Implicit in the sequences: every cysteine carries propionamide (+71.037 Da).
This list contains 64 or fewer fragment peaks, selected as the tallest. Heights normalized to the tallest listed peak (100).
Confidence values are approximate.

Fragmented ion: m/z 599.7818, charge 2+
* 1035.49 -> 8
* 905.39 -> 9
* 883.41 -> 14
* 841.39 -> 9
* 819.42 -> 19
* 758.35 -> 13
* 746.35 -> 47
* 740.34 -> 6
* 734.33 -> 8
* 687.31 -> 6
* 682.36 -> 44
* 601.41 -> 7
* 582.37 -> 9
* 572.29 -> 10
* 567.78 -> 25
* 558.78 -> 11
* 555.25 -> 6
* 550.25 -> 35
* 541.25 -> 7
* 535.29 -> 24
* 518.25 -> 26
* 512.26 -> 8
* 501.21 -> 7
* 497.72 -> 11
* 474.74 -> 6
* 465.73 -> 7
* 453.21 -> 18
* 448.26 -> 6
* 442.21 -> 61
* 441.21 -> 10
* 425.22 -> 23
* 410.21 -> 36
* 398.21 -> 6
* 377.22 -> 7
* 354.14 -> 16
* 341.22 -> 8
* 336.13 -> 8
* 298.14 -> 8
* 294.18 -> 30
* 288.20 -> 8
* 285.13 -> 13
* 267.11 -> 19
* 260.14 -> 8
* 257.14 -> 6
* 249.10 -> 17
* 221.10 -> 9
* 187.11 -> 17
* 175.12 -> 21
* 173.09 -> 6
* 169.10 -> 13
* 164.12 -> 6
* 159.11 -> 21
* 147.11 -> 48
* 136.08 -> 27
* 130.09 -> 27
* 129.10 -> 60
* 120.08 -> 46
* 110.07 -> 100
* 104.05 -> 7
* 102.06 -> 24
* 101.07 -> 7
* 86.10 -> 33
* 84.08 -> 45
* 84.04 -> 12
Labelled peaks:
m/z 147.11: y1
m/z 294.18: y2
m/z 441.21: y3
m/z 512.26: y4
m/z 746.35: y6
m/z 883.41: y7
m/z 442.21: y7^2
m/z 550.25: y9^2
m/z 187.11: b2
m/z 453.21: b4
m/z 687.31: b6
m/z 758.35: b7
m/z 905.39: b8
m/z 129.10: y1-18
m/z 130.09: y1-17
m/z 377.22: y3-64
m/z 448.26: y4-64
m/z 535.29: y5-64
m/z 682.36: y6-64
m/z 819.42: y7-64
m/z 410.21: y7-64^2
m/z 497.72: y8-18^2
m/z 1035.49: y9-64
m/z 518.25: y9-64^2
m/z 541.25: y9-18^2
m/z 169.10: b2-18
m/z 298.14: b3-18
m/z 740.34: b7-18
m/z 841.39: b8-64
m/z 159.11: a2
m/z 425.22: a4
m/z 567.78: p-64^2
m/z 249.10: int. EH-18
m/z 257.14: int. HF-28
m/z 267.11: int. EH
m/z 285.13: int. HF
m/z 336.13: int. SEH-18
m/z 354.14: int. SEH
m/z 501.21: int. SEHF
m/z 84.04: imm E-18
m/z 84.08: imm K-17
m/z 102.06: imm E
m/z 104.05: imm M
m/z 110.07: imm H
m/z 120.08: imm F
Best candidate: VSEHFSAM[Oxidation]FK - 99%
Theoretical neutral mass: 1197.5488 Da
Precursor error: +0.2 ppm
Taxon: Homo sapiens
Neutral mass: 1197.549 Da
Residues the ladder does not order: F5-S6

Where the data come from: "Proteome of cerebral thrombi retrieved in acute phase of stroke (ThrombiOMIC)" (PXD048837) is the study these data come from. Source organism: Homo sapiens. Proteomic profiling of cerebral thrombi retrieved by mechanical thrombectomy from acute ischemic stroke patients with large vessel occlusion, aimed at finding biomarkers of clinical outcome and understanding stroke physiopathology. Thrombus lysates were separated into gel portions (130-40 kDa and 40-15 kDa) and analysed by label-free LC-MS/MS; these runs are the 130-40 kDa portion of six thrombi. Recorded for this sample: material: cerebral thrombus; clinical group: acute ischemic stroke with large vessel occlusion; treatment: mechanical thrombectomy; extract: gel portion 130-40 kDa, in-gel tryptic digest. The protease here was trypsin. MS2 spectra: HCD, acquired on Q Exactive.